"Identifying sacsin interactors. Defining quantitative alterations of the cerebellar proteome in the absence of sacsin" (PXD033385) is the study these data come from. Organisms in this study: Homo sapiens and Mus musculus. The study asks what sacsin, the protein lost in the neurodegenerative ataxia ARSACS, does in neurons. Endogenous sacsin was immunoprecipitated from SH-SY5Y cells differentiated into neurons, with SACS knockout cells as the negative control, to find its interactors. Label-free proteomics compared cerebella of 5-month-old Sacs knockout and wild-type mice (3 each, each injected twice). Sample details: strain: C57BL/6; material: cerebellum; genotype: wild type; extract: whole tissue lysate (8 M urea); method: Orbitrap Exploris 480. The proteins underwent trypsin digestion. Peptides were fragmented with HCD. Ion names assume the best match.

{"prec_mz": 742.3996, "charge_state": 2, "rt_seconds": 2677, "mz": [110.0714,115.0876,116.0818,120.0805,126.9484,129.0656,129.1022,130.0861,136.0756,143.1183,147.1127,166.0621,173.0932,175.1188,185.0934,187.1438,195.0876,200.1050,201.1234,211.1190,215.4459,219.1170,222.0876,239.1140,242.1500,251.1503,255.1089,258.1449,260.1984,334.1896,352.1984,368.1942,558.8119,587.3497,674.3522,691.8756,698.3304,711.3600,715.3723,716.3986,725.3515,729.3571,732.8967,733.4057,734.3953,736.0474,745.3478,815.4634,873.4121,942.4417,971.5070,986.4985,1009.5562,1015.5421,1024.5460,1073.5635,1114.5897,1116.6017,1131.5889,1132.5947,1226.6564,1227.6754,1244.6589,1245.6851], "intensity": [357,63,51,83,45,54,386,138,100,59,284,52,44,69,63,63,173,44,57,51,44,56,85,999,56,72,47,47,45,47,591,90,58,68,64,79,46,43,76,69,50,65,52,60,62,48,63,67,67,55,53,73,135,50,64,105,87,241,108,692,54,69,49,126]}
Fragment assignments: y_1 +K (147.1127), y_2 +L (260.1984), y_6 (587.3497), y_7 +E (716.3986), y_8 +V (815.4634), y_11 +P[+15.9949]GF (1132.5947), y_12 +L (1245.6851), y_13^2+ +H (691.8756), b_2 +TH (239.1140), b_3 +L (352.1984), y_1-H2O (129.1022), y_1-NH3 (130.0861), y_11-H2O (1114.5897), y_12-H2O (1227.6754), b_3-H2O (334.1896), a_2 (211.1190), int. AG (129.0656), int. QA (200.1050), int. GAL (242.1500), int. HL (251.1503), Imm-H (110.0714), Imm-F (120.0805)
Ranking:
* THLP[+15.9949]GFVEQAGALK (fair)
Precursor neutral mass: 1482.785 Da